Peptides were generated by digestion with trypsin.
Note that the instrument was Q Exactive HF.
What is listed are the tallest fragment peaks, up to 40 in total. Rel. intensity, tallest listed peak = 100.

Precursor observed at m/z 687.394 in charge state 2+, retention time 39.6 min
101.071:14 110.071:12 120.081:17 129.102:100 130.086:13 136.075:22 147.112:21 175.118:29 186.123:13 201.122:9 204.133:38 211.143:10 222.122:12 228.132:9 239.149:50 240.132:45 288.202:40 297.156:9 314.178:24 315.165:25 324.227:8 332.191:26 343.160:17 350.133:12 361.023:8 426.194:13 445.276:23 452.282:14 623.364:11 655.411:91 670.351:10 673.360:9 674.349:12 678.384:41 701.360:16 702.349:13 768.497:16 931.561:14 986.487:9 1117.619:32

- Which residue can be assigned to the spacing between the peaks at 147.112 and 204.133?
  Observed difference: 57.021. Matching residue: glycine (G). Residue mass: 57.021.

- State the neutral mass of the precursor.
  1372.773 Da; that is (m/z − 1.00728) times 2.

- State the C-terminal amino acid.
  Lysine, symbol K.

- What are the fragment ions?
  a1 101.071
y1-H2O 129.102
y1-NH3 130.086
imm. Y 136.075
y1 147.112
y2-H2O 186.123
y2 204.133
int(LP) 211.143
b2-H2O 239.149
b2-NH3 240.132
b3-NH3 297.156
b3 314.178
y3-NH3 315.165
int(LPL) 324.227
y3 332.191
int(GEY) 350.133
b4-NH3 426.194
y4 445.276
int(PLLQ) 452.282
y11^2 623.364
y6 655.411
prec-H2O^2 678.384
b6-H2O 701.360
b6-NH3 702.349
y7 768.497
y8 931.561
y10 1117.619

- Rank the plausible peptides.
  1. QKGEYLPLLQGK (0.99)

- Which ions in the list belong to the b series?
  b3.

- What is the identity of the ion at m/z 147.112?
  That peak, m/z 147.112, is y1: the last residue (K), charge 1+.

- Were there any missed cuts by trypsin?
  Cleavage was missed after K2, for a total of 1.

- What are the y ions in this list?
  y1, y2, y3, y4, y6, y7, y8, y10 and y11.